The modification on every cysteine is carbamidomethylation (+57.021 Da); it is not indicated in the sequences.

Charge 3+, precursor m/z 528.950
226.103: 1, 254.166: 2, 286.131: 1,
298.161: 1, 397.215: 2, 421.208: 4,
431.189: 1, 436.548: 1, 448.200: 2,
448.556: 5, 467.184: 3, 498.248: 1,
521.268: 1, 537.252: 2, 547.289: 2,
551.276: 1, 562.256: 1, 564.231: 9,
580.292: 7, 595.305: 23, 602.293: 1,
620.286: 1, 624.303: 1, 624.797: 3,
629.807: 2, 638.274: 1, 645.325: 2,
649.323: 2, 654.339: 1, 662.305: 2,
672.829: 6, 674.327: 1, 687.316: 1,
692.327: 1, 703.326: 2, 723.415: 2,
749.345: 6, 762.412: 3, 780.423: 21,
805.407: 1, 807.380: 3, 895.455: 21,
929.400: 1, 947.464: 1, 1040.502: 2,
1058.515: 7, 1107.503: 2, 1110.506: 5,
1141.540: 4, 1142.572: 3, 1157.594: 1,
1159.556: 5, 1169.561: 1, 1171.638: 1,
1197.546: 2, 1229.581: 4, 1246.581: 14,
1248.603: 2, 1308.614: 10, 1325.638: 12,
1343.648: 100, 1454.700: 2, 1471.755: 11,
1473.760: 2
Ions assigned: 397.215 is y3+ | 498.248 is y4+ | 595.305 is y5+ | 298.161 is y5++ | 723.415 is y6+ | 780.423 is y7+ | 895.455 is y8+ | 1058.515 is y9+ | 1159.556 is y10+ | 580.292 is y10++ | 1246.581 is y11+ | 1343.648 is y12+ | 448.556 is y12+++ | 1471.755 is y13+ | 805.407 is b7+ | 762.412 is y7-H2O+ | 1040.502 is y9-H2O+ | 1141.540 is y10-H2O+ | 1229.581 is y11-NH3+ | 1325.638 is y12-H2O+ | 1454.700 is y13-NH3+ | 564.231 is int(PSTYN(+0.98))
Peptide: IKPSTYN(+0.98)GKPTYSK
Confidence: very strong
Elemental formula: C72H113N17O23
Calculated monoisotopic mass: 1583.8195 Da
Backbone bonds with an ion: 11 of 13
From protein: Protein involved in gliding motility RemB (SAMN05444388_101257, A0A1M5G520)
Observed mass: 1583.828 Da
Order not shown by the fragments: Y12-K14

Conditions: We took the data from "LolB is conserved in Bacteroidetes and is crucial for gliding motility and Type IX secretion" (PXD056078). Biological source: Flavobacterium johnsoniae. The enzyme used for digestion was trypsin. MS used: timsTOF Pro.